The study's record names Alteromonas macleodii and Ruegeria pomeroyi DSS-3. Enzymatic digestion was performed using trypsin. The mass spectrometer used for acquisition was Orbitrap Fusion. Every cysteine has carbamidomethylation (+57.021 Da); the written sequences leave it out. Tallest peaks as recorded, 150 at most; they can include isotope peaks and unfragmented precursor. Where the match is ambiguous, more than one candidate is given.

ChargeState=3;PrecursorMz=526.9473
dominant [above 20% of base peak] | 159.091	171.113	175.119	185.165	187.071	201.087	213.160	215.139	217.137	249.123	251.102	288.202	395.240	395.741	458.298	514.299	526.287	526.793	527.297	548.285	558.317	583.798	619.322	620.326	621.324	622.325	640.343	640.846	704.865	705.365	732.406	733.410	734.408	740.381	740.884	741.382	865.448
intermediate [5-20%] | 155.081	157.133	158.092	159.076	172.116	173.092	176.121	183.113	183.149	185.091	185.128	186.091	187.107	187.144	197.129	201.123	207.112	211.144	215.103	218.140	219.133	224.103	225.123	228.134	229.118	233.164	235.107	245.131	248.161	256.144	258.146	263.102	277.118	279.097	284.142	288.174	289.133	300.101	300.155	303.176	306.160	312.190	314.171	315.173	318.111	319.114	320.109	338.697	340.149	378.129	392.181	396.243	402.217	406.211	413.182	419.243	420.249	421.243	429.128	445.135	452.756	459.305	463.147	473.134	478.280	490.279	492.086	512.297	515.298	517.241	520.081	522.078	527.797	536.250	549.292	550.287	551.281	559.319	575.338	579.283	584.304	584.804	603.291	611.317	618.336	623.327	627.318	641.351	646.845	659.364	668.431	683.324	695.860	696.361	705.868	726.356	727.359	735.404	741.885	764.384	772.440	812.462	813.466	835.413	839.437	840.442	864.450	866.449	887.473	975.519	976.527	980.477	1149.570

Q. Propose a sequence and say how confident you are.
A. VAELDFDLTPFRR - high, 99%

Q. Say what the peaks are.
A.
175.119 y1
575.338 y4
288.174 y4++
338.697 y5++
395.240 y6++
452.756 y7++
583.798 y9++
640.343 y10++
704.865 y11++
740.381 y12++
171.113 b2
300.155 b3
158.092 y1-NH3
558.317 y4-NH3
659.364 y5-NH3
772.440 y6-NH3
887.473 y7-NH3
1149.570 y9-NH3
695.860 y11-H2O++
312.190 int LTP
314.171 int AEL
378.129 int DFD
172.116 b2 13C
176.121 y1 13C
395.741 y6++ 13C
396.243 y6++ 13C2
559.319 y4-NH3 13C
584.304 y9++ 13C
584.804 y9++ 13C2
640.846 y10++ 13C
641.351 y10++ 13C2
696.361 y11-H2O++ 13C
705.365 y11++ 13C
705.868 y11++ 13C2
740.884 y12++ 13C
741.382 y12++ 13C2
741.885 y12++ 13C3

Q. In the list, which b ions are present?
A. b2 and b3.

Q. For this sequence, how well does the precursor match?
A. m/z calculated: 526.9473. Resulting error: -0.1 ppm.

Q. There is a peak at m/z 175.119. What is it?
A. The signal at m/z 175.119 is annotated y1: the last residue (R), charge 1+.

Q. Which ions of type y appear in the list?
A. y1, y4, y5, y6, y7, y9, y10, y11 and y12.